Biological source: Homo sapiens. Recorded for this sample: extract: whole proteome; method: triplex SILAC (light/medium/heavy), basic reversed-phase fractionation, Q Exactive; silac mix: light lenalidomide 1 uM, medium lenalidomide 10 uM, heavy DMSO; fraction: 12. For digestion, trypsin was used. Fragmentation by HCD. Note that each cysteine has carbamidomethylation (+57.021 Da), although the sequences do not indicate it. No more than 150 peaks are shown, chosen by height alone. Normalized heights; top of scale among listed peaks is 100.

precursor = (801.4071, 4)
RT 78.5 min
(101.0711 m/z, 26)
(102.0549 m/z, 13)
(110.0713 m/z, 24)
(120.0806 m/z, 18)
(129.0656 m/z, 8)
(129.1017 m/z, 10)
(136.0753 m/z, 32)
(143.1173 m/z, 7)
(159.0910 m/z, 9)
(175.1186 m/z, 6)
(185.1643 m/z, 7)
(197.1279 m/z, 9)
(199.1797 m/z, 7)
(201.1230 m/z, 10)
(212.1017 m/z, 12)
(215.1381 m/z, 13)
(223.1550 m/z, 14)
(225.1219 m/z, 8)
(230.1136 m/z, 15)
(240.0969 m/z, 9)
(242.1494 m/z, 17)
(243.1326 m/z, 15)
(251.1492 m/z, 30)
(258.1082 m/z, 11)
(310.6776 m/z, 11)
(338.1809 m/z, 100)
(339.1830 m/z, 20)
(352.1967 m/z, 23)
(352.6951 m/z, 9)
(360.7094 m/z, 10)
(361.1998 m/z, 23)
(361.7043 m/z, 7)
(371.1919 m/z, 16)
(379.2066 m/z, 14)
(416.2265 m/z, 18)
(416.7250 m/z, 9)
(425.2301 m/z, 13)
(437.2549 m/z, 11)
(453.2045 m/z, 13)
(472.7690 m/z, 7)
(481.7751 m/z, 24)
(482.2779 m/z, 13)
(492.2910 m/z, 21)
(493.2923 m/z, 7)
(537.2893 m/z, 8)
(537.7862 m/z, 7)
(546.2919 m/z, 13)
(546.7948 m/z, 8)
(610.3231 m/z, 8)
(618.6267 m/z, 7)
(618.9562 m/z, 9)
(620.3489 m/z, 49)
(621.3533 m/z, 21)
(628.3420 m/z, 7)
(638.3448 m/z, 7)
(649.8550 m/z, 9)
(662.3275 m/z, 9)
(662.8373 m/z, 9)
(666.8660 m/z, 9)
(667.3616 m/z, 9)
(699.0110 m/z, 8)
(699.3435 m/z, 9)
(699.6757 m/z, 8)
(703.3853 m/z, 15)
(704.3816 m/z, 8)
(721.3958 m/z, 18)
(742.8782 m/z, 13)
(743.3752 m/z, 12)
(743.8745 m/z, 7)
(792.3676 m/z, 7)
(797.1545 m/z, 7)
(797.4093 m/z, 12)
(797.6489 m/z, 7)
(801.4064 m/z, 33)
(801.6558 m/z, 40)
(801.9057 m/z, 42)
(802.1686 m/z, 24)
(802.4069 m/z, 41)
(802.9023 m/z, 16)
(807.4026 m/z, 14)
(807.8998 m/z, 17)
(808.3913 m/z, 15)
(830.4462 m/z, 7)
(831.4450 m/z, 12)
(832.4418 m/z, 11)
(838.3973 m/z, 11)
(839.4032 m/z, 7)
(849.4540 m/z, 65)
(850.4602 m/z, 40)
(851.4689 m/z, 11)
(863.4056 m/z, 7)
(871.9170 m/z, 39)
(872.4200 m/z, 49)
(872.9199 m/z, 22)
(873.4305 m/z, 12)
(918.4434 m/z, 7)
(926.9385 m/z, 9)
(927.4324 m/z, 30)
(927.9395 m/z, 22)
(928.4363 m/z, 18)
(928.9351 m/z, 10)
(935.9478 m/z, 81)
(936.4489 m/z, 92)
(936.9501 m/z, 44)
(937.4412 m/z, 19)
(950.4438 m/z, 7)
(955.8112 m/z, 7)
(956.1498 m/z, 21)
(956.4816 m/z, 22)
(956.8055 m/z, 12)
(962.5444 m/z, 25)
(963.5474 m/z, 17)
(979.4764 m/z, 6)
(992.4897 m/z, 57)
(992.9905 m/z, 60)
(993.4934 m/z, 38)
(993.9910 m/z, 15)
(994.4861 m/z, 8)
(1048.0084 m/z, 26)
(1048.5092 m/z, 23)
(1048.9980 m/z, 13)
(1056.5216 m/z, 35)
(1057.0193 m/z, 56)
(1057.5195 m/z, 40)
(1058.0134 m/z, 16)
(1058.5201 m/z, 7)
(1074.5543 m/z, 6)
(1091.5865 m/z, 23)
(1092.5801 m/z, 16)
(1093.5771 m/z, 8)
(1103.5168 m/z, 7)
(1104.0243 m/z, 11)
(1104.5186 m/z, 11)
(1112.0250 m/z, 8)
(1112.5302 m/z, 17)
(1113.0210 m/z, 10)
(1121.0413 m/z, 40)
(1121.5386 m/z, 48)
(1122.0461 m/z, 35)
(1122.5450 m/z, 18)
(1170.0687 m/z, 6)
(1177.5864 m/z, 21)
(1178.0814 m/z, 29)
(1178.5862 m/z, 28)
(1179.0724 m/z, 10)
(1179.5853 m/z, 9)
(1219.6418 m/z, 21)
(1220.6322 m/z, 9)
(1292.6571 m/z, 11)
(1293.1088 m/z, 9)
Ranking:
#1 HLQLQTQLEQLQEETFRLEAAKDDYR (secure)
PTMs: none | Calculated mass: 3201.6055 Da | Precursor error: -1.9 ppm | Organism: Homo sapiens
Assignments: 175.1186 (y1) | 338.1809 (y2) | 453.2045 (y3) | 838.3973 (y7) | 742.8782 (y12++) | 807.4026 (y13++) | 871.9170 (y14++) | 935.9478 (y15++) | 992.4897 (y16++) | 1056.5216 (y17++) | 1121.0413 (y18++) | 1177.5864 (y19++) | 251.1492 (b2) | 379.2066 (b3) | 492.2910 (b4) | 620.3489 (b5) | 310.6776 (b5++) | 721.3958 (b6) | 361.1998 (b6++) | 849.4540 (b7) | 425.2301 (b7++) | 962.5444 (b8) | 481.7751 (b8++) | 1091.5865 (b9) | 546.2919 (b9++) | 1219.6418 (b10) | 610.3231 (b10++) | 666.8660 (b11++) | 955.8112 (b24+++) | 863.4056 (y14-NH3++) | 926.9385 (y15-H2O++) | 927.4324 (y15-NH3++) | 1048.0084 (y17-NH3++) | 1112.0250 (y18-H2O++) | 1112.5302 (y18-NH3++) | 703.3853 (b6-H2O) | 352.1967 (b6-H2O++) | 831.4450 (b7-H2O) | 416.2265 (b7-H2O++) | 472.7690 (b8-H2O++) | 1074.5543 (b9-NH3) | 537.2893 (b9-H2O++) | 223.1550 (a2) | 797.1545 (precursor-NH3++++) | 801.4064 (precursor++++) | 212.1017 (internal QT-H2O) | 215.1381 (internal LE-CO) | 225.1219 (internal LE-H2O) | 230.1136 (internal QT) | 240.0969 (internal EQ-H2O) | 242.1494 (internal LQ) | 243.1326 (internal LE) | 258.1082 (internal EQ) | 371.1919 (internal QLE) | 101.0711 (imm. Q) | 102.0549 (imm. E) | 110.0713 (imm. H) | 120.0806 (imm. F) | 136.0753 (imm. Y) | 339.1830 (y2 isotope) | 352.6951 (b6-H2O++ isotope) | 361.7043 (b6++ isotope) | 416.7250 (b7-H2O++ isotope) | 482.2779 (b8++ isotope) | 493.2923 (b4 isotope) | 537.7862 (b9-H2O++ isotope) | 546.7948 (b9++ isotope) | 621.3533 (b5 isotope) | 667.3616 (b11++ isotope) | 743.3752 (y12++ isotope) | 743.8745 (y12++ 2nd isotope) | 797.4093 (precursor-NH3++++ isotope) | 801.6558 (precursor++++ isotope) | 801.9057 (precursor++++ 2nd isotope) | 807.8998 (y13++ isotope) | 832.4418 (b7-H2O isotope) | 839.4032 (y7 isotope) | 850.4602 (b7 isotope) | 851.4689 (b7 2nd isotope) | 872.4200 (y14++ isotope) | 872.9199 (y14++ 2nd isotope) | 927.9395 (y15-NH3++ isotope) | 928.4363 (y15-NH3++ 2nd isotope) | 928.9351 (y15-NH3++ 3rd isotope) | 936.4489 (y15++ isotope) | 936.9501 (y15++ 2nd isotope) | 956.1498 (b24+++ isotope) | 956.4816 (b24+++ 2nd isotope) | 963.5474 (b8 isotope) | 992.9905 (y16++ isotope) | 993.4934 (y16++ 2nd isotope) | 993.9910 (y16++ 3rd isotope) | 1048.5092 (y17-NH3++ isotope) | 1057.0193 (y17++ isotope) | 1057.5195 (y17++ 2nd isotope) | 1058.0134 (y17++ 3rd isotope) | 1121.5386 (y18++ isotope) | 1122.0461 (y18++ 2nd isotope) | 1122.5450 (y18++ 3rd isotope) | 1178.0814 (y19++ isotope) | 1178.5862 (y19++ 2nd isotope)